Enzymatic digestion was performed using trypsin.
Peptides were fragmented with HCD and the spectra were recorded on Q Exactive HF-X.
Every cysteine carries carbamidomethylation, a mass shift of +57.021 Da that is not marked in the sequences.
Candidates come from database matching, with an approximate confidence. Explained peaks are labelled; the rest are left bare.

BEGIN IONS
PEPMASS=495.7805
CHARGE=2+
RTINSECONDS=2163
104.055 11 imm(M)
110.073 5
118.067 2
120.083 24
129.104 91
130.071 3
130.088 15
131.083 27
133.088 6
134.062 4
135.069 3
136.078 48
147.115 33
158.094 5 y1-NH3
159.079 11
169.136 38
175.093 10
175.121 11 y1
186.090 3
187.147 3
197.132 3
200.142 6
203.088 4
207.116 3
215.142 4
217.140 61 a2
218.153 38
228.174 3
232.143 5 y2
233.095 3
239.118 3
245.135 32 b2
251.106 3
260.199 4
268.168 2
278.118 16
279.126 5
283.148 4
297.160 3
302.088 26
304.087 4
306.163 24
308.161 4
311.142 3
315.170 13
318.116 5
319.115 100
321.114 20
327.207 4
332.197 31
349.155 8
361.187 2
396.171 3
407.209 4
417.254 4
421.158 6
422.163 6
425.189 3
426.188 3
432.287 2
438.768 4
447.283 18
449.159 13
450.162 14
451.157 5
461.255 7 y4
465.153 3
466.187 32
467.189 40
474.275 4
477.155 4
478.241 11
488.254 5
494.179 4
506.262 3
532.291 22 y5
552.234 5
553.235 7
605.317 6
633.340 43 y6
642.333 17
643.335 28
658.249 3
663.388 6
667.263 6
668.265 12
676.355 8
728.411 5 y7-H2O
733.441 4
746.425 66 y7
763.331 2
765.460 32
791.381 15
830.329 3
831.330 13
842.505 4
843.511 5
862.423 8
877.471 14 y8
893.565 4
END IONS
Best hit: IMLTAQTGR - 99%
Modifications: none
Formula: C41H75N13O13S
Calculated monoisotopic mass: 989.5328 Da
Precursor mass error: +13.8 ppm
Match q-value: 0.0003
Precursor neutral mass: 989.546 Da